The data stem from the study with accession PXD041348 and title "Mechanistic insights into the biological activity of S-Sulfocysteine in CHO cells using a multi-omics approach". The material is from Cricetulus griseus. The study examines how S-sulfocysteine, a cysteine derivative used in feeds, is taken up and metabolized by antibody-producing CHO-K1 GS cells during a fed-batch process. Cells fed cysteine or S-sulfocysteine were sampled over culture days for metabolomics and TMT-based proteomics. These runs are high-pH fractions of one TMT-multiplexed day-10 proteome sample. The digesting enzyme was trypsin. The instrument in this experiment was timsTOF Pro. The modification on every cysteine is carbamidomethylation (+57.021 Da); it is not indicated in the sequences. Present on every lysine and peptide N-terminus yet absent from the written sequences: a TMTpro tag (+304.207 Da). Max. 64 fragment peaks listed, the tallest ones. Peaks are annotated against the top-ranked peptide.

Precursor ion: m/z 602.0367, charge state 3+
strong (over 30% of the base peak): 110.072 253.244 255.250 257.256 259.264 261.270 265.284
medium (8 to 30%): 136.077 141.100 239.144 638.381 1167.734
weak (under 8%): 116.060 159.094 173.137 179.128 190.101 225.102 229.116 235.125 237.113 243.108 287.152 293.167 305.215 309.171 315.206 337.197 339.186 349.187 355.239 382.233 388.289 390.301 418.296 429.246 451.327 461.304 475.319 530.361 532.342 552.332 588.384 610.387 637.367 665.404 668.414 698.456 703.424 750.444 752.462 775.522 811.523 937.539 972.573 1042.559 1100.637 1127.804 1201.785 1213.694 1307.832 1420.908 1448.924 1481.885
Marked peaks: {"110.07": "imm(H)", "136.08": "imm(Y)", "225.10": "y2-H2O+", "243.11": "y2+", "305.22": "whole tag", "390.30": "a1+", "418.30": "b1+", "475.32": "b2+", "610.39": "a3+", "637.37": "y6+", "638.38": "b3+", "665.40": "y9++", "668.41": "b7++", "1167.73": "b5+", "1420.91": "a8+", "1448.92": "b8+"}
Best match: IGYPKPALLHS
Reliability: 80%
Precursor neutral mass: 1803.088 Da